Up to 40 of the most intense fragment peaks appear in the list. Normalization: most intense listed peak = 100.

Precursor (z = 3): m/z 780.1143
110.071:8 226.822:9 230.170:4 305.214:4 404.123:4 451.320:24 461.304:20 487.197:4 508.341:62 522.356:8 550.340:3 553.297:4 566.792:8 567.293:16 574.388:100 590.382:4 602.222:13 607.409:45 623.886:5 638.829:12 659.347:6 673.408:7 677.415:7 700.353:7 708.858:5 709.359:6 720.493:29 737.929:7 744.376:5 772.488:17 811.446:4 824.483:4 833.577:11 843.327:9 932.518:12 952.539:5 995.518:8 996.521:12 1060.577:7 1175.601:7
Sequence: (+304.21)-GVLPTC(+57.02)QDTGTAIIVGK(+304.21)
Estimated confidence: high
Competing matches: none found
Elemental formula: C90[13C]14H178N22[15N]4O31S | Monoisotopic mass: 2337.3223 Da | Share of listed intensity explained: 68% | Bonds covered: 11 of 16 | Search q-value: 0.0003 | Observed mass: 2337.321 Da | Order not shown by the fragments: G1-V2, P4-T5, T9-A12
Identified fragments: [(574.388, "b3"), (508.341, "y2"), (607.409, "y3"), (720.493, "y4"), (451.320, "y1"), (461.304, "b2"), (772.488, "b5"), (602.222, "internal PTC(+57.02)QD"), (932.518, "b6"), (833.577, "y5"), (1175.601, "b8"), (1060.577, "b7"), (487.197, "internal PTC(+57.02)Q"), (590.382, "y3-NH3"), (305.214, "whole tag"), (404.123, "internal C(+57.02)QD")]

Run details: The peptides result from digestion with trypsin. What were the spectra measured on? Orbitrap Fusion Lumos.